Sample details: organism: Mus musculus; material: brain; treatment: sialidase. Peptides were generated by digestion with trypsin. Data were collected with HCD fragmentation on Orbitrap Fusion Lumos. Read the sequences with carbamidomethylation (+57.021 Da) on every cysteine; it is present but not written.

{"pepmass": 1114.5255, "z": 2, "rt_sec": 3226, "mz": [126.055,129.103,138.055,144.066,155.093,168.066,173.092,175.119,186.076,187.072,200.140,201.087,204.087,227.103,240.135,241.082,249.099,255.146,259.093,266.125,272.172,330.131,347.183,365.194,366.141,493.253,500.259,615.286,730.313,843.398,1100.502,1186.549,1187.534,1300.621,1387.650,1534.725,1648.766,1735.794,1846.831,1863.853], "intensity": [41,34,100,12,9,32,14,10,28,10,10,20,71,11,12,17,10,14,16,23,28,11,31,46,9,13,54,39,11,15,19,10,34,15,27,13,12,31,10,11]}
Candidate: NLHQSNFSLSGAQ[Deamidated]IDDNNPR (prob. 90%)
Chemical formula: C92H142N30O35; Calculated monoisotopic mass: 2227.0254 Da; Mass error: +5.0 ppm; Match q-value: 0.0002; Precursor neutral mass: 2227.036 Da; Residues the ladder does not order: N1-H3, G11-Q13
Peak labels:
173.092  internal-AQ[Deamidated]-CO
175.119  y1
200.140  a2
201.087  internal-AQ[Deamidated]
255.146  y2-NH3
266.125  internal-HQ
272.172  y2
347.183  b3-H2O
365.194  b3
493.253  b4
500.259  y4
615.286  y5
730.313  y6
843.398  y7
1100.502  y10
1187.534  y11
1300.621  y12
1387.650  y13
1534.725  y14
1648.766  y15
1735.794  y16
1846.831  y17-NH3
1863.853  y17